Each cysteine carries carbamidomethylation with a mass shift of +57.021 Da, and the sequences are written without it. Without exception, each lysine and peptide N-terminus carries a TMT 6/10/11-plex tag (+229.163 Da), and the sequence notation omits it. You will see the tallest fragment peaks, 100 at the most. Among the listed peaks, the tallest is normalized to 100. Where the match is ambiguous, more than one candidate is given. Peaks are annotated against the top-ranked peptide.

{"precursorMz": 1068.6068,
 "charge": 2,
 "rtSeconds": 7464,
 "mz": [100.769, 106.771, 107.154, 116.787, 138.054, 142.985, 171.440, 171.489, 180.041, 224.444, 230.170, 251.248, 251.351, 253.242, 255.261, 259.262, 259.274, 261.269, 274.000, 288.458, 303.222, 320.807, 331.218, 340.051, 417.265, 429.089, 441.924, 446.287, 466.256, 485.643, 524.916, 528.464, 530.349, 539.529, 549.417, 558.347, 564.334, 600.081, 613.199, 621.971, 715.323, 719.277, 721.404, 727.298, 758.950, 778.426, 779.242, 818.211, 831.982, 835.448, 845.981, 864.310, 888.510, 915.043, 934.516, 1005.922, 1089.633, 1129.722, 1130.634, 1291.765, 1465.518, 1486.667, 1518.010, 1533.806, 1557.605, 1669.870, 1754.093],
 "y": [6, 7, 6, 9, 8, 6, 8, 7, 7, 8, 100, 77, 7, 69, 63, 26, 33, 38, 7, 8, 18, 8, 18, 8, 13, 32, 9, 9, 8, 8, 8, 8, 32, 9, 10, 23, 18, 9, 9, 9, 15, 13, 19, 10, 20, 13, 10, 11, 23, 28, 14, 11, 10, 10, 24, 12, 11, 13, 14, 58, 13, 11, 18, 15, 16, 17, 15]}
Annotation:
* 331.218 = b1
* 558.347 = b3
* 721.404 = b4
* 778.426 = b5
* 835.448 = b6
* 934.516 = b7
* 1291.765 = b8
* 758.950 = b11++
* 845.981 = b13++
* 303.222 = a1
* 417.265 = a2
* 530.349 = a3
* 230.170 = tag ion
Call: TNLYGGVKPGASSLSNL (confidence 99%)
Molecular formula: C89[13C]8H160N22[15N]2O29; Precursor mass error: -0.1 ppm; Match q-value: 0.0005; Measured neutral mass: 2135.199 Da; Order not shown by the fragments: N2-L3, P9-A11, L14-L17

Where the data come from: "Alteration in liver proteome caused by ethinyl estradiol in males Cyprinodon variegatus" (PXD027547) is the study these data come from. The sample analysed here came from Cyprinodon variegatus. Experimental condition: run type: fraction series; material: liver; sex: male; TMT mix: 5 ethinyl estradiol 100 ng/L pools and 5 solvent control (DMSO) pools; time: 7 days exposure. The peptides result from digestion with trypsin. Measured on LTQ Orbitrap Elite.